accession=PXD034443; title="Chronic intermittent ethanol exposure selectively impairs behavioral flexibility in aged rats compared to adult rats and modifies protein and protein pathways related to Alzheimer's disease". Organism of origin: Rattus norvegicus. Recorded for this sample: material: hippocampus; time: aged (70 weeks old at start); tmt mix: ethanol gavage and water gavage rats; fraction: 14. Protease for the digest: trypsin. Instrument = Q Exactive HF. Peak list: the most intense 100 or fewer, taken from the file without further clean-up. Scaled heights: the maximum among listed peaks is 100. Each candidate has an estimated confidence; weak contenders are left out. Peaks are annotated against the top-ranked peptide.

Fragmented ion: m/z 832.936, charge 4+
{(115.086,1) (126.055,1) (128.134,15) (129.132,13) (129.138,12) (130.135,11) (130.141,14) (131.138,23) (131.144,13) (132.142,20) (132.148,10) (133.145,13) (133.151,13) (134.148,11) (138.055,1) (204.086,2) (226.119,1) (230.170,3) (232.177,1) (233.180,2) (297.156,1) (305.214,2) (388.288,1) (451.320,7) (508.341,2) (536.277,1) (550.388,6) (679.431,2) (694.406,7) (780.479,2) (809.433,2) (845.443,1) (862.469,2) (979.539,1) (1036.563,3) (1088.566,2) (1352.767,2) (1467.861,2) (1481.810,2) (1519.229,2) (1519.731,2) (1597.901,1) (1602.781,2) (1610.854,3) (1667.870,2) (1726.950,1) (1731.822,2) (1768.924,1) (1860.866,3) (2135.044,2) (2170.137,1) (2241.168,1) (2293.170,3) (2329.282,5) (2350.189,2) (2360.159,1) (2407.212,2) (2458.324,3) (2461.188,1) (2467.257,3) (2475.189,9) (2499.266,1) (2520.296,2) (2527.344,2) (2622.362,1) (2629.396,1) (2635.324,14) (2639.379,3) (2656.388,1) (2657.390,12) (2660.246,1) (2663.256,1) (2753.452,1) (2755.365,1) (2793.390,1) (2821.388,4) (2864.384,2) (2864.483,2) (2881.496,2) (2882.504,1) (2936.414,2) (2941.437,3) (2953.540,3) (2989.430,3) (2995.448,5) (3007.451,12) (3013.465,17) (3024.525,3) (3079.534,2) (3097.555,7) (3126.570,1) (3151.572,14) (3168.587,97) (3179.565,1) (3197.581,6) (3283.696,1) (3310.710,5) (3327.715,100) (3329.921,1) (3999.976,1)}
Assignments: 451.32 y1 +K[TMTpro], 508.34 y2 +G, 694.41 y4 +GE, 809.43 y5 +N[Deamidated], 979.54 y7 +GL, 1036.56 y8 +G, 1597.90 y10 +EK[TMTpro], 1726.95 y11 +E, 2170.14 y15, 2241.17 y16 +A, 2467.26 y18 +PE, 862.47 b5, 1088.57 b7 +PE, 1602.78 b12, 1731.82 b13 +E, 1860.87 b14 +E, 2293.17 b15 +K[TMTpro], 2350.19 b16 +G, 2407.21 b17 +G, 2520.30 b18 +L, 2635.32 b19 +N[Deamidated], 2821.39 b21 +GE, 845.44 b5-17, 536.28 b7-17^2, 2793.39 a21, 305.21 cleaved tag, 128.13 tag reporter, 129.13 tag reporter, 129.14 tag reporter, 130.14 tag reporter, 130.14 tag reporter, 131.14 tag reporter, 131.14 tag reporter, 132.14 tag reporter, 132.15 tag reporter, 133.15 tag reporter, 133.15 tag reporter, 134.15 tag reporter
Candidates: {"[TMTpro]-TGNERPEAGAWEEEK[TMTpro]GGLN[Deamidated]GEGK[TMTpro]": "99%"}
Calculated monoisotopic mass: 3327.7153 Da
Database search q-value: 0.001
Source protein: Ras and Rab interactor 1 (Rin1, M0R999)
Protein positions: 743-765
Species: Rattus norvegicus
Measured neutral mass: 3327.715 Da
Residues the ladder does not order: T1-R5, P6-E7, G9-E12, G20-E21